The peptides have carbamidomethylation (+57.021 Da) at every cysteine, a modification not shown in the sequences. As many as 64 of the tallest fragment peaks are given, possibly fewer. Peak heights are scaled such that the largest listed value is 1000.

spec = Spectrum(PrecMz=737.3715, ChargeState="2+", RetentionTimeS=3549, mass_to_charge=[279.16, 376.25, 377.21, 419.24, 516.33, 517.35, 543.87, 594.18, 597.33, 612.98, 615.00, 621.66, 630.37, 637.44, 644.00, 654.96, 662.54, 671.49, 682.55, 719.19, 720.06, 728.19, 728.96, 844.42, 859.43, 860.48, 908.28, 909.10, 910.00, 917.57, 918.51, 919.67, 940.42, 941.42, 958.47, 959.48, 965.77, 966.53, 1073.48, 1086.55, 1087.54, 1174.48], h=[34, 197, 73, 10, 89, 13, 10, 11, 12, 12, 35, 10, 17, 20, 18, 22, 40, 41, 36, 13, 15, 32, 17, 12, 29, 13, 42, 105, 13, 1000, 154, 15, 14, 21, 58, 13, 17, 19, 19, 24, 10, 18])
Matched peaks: 419.24 (y3), 516.33 (y4 or b5), 630.37 (y5), 654.96 (b12++), 844.42 (b8), 859.43 (y7), 860.48 (y7 13C)
Peptide: VTVTDVNDNPPRF
Certainty: probable, 90%
Precursor mass error: +1.7 ppm
Explained intensity: 8%
Bonds covered: 4 of 12
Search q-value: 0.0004
Protein: Protocadherin Fat 4 (FAT4, Q6V0I7)
Residues: 2454-2466
Organism: Homo sapiens
Measured neutral mass: 1472.728 Da
Stretches of unproven order: V1-V6, N7-D8, N9-P10, P11-R12

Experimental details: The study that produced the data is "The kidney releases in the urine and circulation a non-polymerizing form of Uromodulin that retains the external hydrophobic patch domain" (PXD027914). The biological material was derived from Homo sapiens. The sample: method: Orbitrap Fusion Lumos, chymotrypsin digest, CID. Proteins were digested with chymotrypsin. Fragmentation = CID. Fragment tolerance: 0.5 m/z.